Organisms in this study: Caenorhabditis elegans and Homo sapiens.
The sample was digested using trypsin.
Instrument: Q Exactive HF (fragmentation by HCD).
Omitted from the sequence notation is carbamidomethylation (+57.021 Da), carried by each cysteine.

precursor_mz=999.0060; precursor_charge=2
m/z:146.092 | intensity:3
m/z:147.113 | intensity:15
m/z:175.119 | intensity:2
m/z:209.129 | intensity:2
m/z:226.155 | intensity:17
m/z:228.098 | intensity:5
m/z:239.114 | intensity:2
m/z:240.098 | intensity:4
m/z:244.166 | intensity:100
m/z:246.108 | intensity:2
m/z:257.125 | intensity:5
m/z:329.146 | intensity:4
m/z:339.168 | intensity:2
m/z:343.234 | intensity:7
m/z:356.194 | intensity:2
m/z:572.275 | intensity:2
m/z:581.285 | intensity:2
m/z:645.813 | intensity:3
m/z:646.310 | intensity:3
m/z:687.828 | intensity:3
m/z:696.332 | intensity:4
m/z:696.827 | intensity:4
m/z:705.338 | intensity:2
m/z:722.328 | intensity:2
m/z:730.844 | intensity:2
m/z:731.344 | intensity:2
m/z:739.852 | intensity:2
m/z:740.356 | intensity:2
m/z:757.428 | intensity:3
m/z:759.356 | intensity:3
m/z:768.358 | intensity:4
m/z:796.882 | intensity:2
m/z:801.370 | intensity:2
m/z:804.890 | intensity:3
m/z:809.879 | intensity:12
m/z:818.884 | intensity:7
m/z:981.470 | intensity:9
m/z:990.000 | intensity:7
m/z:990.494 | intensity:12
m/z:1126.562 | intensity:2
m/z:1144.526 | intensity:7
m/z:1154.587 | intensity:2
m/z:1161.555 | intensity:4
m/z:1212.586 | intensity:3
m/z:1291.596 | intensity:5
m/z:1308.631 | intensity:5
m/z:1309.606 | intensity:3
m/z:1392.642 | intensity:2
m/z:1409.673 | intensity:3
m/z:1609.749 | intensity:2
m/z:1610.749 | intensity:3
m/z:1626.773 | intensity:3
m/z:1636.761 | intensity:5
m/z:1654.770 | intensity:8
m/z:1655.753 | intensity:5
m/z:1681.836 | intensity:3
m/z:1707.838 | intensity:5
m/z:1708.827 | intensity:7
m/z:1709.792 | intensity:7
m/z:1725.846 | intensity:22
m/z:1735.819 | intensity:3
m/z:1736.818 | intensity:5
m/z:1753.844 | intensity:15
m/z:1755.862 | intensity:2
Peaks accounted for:
147.113 y1 +K
244.166 y2 +P
343.234 y3 +V
257.125 b2 +QQ
356.194 b3 +V
1161.555 b9
581.285 b9(2+)
1308.631 b10 +F
1409.673 b11 +T
705.338 b11(2+)
1654.770 b14 +SGT
1753.844 b15 +V
226.155 y2-H2O
239.114 b2-H2O
240.098 b2-NH3
339.168 b3-NH3
981.470 b8-NH3
1144.526 b9-NH3
572.275 b9-H2O(2+)
1291.596 b10-NH3
645.813 b10-H2O(2+)
1392.642 b11-NH3
696.332 b11-H2O(2+)
696.827 b11-NH3(2+)
739.852 b12-H2O(2+)
768.358 b13-H2O(2+)
1636.761 b14-H2O
818.884 b14-H2O(2+)
1735.819 b15-H2O
1736.818 b15-NH3
1626.773 a14
1725.846 a15
990.000 parent-H2O(2+)
990.494 parent-NH3(2+)
228.098 int TSG-H2O
246.108 int TSG
646.310 b10-H2O(2+) iso1
740.356 b12-H2O(2+) iso1
Best candidate: QQVEDRLEYFTSGTVPK (confidence 0.99)
PTMs: none; Formula: C88H137N23O30; Error: +3.6 ppm; Bond coverage: 8 of 16; Protein: Nucleolar protein 56 (nol-56, Q21276); Stretches of unproven order: E4-Y9, S12-T14